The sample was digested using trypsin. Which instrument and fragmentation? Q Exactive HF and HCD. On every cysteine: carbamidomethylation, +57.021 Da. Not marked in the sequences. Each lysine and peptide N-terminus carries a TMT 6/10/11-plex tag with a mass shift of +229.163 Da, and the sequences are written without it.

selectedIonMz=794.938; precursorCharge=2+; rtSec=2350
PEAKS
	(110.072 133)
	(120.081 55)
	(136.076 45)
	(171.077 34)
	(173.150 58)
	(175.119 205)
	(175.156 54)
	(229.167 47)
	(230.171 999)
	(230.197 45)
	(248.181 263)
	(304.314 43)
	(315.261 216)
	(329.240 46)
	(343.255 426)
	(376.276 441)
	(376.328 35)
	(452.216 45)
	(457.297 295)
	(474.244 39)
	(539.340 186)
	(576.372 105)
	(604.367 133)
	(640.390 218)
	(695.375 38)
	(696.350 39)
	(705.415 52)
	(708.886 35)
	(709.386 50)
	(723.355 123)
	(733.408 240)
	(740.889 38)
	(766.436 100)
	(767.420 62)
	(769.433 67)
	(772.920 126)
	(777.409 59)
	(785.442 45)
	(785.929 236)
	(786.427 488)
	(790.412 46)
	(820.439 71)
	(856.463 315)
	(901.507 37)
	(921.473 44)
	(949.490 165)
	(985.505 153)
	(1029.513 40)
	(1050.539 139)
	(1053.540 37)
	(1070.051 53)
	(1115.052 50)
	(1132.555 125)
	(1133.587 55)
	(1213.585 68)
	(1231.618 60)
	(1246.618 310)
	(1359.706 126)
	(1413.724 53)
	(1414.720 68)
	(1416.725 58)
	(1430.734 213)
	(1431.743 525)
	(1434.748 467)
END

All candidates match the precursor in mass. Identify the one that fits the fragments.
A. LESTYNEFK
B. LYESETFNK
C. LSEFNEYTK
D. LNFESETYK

LNFESETYK (D).

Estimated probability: 99%
Peak assignments:
376.28,y1
539.34,y2
640.39,y3
769.43,y4
856.46,y5
985.51,y6
1246.62,y8
343.26,b1
457.30,b2
604.37,b3
733.41,b4
820.44,b5
949.49,b6
1050.54,b7
1213.59,b8
315.26,a1
576.37,a3
705.42,a4
785.93,precursor-H2O++
786.43,precursor-NH3++
120.08,immonium F
136.08,immonium Y
230.17,tag ion